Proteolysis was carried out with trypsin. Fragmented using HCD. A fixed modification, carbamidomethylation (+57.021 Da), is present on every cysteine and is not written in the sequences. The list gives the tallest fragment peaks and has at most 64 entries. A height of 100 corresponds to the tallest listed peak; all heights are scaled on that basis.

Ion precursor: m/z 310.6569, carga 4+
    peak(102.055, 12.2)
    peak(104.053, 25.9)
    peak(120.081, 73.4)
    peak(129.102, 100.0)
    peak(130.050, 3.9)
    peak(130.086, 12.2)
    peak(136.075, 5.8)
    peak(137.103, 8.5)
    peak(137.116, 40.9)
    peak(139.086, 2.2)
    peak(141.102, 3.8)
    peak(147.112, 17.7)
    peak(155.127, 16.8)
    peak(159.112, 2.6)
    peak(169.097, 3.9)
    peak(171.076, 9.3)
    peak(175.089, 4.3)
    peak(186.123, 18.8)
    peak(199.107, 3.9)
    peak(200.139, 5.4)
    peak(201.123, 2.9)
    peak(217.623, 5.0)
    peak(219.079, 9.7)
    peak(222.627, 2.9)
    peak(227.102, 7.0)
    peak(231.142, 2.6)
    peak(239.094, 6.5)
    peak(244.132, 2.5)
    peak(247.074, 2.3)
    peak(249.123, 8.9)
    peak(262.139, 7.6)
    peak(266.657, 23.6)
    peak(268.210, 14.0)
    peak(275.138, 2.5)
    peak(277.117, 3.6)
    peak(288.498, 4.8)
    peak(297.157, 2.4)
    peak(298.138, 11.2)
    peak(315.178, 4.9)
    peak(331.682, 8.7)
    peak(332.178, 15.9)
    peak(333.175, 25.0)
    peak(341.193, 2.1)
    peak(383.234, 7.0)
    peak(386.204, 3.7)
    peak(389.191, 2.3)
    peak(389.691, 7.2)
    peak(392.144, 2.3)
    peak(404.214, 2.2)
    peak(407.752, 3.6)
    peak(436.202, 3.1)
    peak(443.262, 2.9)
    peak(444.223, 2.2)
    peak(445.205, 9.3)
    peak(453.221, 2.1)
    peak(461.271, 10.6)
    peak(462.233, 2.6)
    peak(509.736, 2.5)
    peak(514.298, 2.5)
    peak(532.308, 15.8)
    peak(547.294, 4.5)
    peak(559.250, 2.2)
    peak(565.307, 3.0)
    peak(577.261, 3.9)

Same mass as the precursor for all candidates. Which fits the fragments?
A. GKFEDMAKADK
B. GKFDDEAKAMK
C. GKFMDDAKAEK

The peptide is GKFEDMAKADK (A). Match counts for b and y ions: 11 for A, 2 for B and 2 for C.

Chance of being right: 0.99
Fragment annotation: 129.102 y1-H2O, 120.081 immonium F, 104.053 immonium M, 333.175 y3, 266.657 y5++, 186.123 b2, 147.112 y1, 332.178 y6++, 532.308 y5, 102.055 immonium E, 130.086 y1-NH3, 461.271 y4, 219.079 int DM-CO, 445.205 b4-NH3, 249.123 int FE-CO, 262.139 y2, 389.691 y7++, 200.139 int AK, 315.178 b3-H2O, 169.097 b2-NH3, 577.261 b5, 386.204 int AKAD, 277.117 int FE, 443.262 y4-H2O, 222.627 y4-NH3++, 462.233 b4, 514.298 y5-H2O, 247.074 int DM, 392.144 int FED, 559.250 b5-H2O, 444.223 b4-H2O